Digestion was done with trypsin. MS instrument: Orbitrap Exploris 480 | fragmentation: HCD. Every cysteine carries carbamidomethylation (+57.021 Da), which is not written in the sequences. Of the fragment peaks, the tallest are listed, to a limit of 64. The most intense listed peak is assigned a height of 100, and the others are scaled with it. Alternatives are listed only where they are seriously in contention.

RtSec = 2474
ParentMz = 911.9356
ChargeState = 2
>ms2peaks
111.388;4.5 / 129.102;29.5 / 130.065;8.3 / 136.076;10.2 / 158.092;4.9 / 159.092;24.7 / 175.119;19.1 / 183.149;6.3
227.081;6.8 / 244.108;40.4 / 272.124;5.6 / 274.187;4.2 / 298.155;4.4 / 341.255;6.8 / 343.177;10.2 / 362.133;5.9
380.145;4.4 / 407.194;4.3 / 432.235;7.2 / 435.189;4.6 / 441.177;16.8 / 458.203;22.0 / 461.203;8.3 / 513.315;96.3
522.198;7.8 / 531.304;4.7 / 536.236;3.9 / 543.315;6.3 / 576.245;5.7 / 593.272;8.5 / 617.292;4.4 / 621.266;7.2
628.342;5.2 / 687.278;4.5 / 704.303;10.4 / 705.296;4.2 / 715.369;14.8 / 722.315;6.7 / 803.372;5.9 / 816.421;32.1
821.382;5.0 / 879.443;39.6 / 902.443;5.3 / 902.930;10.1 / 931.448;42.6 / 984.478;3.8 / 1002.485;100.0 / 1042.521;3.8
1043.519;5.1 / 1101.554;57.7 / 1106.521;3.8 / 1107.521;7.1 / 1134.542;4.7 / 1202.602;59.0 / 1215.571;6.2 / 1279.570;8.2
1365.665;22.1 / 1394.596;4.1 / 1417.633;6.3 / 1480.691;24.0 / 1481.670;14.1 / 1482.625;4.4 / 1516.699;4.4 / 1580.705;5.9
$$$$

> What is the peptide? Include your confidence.
WGVDYTVADTSDPAAVR
Estimated confidence: confident
Lower-ranked matches: none in contention

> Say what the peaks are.
imm Y (136.076) | y1-NH3 (158.092) | imm W (159.092) | y1 (175.119) | b2 (244.108) | int(GVD) (272.124) | y2 (274.187) | b3 (343.177) | int(DYT-H2O) (362.133) | int(DYT) (380.145) | int(GVDY) (435.189) | b4 (458.203) | y5 (513.315) | a5 (593.272) | b5 (621.266) | y6 (628.342) | b6-H2O (704.303) | y7 (715.369) | b6 (722.315) | b7-H2O (803.372) | y8 (816.421) | b7 (821.382) | prec-H2O 2+ (902.930) | y9 (931.448) | y10-H2O (984.478) | y10 (1002.485) | y11 (1101.554) | y12 (1202.602) | y13 (1365.665) | y14 (1480.691)

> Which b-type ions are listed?
b2, b3, b4, b5, b6 and b7.

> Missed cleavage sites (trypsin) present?
Missed cleavages: none.

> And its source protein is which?
Cystathionine gamma-synthase (C0Q92_21110, A0A2A2UKI1, Streptomyces albidoflavus), residues 125 to 141.

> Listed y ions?
y1, y2, y5, y6, y7, y8, y9, y10, y11, y12, y13 and y14.